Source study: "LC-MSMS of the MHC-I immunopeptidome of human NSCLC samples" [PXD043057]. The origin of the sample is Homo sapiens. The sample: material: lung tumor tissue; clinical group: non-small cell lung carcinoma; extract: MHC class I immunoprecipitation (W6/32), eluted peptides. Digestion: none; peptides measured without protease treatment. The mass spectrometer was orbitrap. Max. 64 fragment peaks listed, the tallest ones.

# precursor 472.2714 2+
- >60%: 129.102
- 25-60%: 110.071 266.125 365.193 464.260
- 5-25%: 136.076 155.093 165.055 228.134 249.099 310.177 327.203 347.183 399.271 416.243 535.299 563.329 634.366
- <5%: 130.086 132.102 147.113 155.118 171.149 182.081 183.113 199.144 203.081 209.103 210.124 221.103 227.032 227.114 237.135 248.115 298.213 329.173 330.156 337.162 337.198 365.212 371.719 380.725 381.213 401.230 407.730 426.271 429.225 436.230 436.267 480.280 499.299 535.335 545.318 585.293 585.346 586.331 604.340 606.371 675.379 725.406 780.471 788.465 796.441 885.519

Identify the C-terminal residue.
Y (tyrosine).

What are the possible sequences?
HQVVVAKY
Posterior probability: 99%

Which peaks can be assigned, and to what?
H immonium 110.071, Y immonium 136.076, internal VV-CO 171.149, y1 182.081, internal VV 199.144, internal QV 228.134, b2-H2O 248.115, b2-NH3 249.099, b2 266.125, internal VVV 298.213, y2 310.177, internal QVV 327.203, a3 337.198, b3-H2O 347.183, b3 365.193, y3 381.213, internal QVVV 426.271, a4 436.267, b4 464.260, y4 480.280, a5 535.335, b5-H2O 545.318, b5 563.329, a6 606.371, b6 634.366

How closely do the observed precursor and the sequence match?
theoretical_mz=472.2716; error=-0.5 ppm.